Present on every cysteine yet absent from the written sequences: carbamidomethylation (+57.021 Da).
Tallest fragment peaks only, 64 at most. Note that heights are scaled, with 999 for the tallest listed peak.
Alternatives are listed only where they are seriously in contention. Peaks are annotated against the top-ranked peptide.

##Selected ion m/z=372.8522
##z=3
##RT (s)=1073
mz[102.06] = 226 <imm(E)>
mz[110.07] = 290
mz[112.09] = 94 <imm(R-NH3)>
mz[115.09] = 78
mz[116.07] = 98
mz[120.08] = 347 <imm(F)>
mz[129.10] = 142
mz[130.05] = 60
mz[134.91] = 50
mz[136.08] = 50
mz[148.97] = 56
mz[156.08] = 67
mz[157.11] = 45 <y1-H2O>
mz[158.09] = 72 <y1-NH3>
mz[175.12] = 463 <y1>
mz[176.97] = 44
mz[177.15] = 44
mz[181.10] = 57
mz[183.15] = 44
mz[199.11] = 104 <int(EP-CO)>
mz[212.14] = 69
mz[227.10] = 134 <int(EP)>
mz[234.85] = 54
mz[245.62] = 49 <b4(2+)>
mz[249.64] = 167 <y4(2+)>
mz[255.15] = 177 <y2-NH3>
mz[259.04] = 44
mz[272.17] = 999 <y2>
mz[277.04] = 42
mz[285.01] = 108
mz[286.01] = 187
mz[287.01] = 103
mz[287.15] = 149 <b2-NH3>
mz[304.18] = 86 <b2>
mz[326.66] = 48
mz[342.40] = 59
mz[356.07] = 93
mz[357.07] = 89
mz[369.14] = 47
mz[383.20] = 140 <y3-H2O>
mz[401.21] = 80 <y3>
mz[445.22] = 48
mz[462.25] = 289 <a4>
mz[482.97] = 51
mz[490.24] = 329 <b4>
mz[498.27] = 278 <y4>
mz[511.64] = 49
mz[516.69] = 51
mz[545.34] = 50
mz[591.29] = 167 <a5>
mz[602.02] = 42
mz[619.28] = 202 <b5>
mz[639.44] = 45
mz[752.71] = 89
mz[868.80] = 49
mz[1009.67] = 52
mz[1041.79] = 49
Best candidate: FRGEEPEPR
Certainty: 99%
Intensity explained: 64% | Bonds covered: 6 of 8 | Precursor neutral mass: 1115.535 Da | Stretches of unproven order: F1-R2, G3-E4

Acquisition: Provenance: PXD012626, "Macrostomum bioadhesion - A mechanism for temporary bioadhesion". The sample originates from Macrostomum lignano. Conditions of this sample: strain: DV1. The digest was prepared with trypsin. MS2 spectra: HCD, acquired on Q Exactive.